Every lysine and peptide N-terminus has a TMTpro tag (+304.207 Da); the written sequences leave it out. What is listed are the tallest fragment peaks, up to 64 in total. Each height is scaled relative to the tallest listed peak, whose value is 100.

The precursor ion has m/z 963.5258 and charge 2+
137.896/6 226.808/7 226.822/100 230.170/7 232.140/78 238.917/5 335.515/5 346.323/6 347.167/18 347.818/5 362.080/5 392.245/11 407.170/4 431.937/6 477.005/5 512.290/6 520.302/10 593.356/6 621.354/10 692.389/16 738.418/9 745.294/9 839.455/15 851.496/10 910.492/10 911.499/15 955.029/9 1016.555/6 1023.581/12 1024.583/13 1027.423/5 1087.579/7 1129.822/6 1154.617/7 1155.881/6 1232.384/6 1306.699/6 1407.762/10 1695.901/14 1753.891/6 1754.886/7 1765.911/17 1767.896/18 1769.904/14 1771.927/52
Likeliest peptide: SQTAFALMGLLAAN[Deamidated]GR
Assignment confidence: near certain
Calculated monoisotopic mass: 1925.0365 Da; Mass error: +0.3 ppm; Bond coverage: 10 of 15; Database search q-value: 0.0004; Measured neutral mass: 1925.037 Da
Assignments:
y2 232.140
y3 347.167
y10 1016.555
y11 1087.579
b1 392.245
b2 520.302
b3 621.354
b4 692.389
b5 839.455
b6 910.492
b7 1023.581
b8 1154.617
b10-H2O 1306.699
a3 593.356
b7 isotope 1024.583

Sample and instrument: The digesting enzyme was trypsin. The instrument was Orbitrap Fusion Lumos.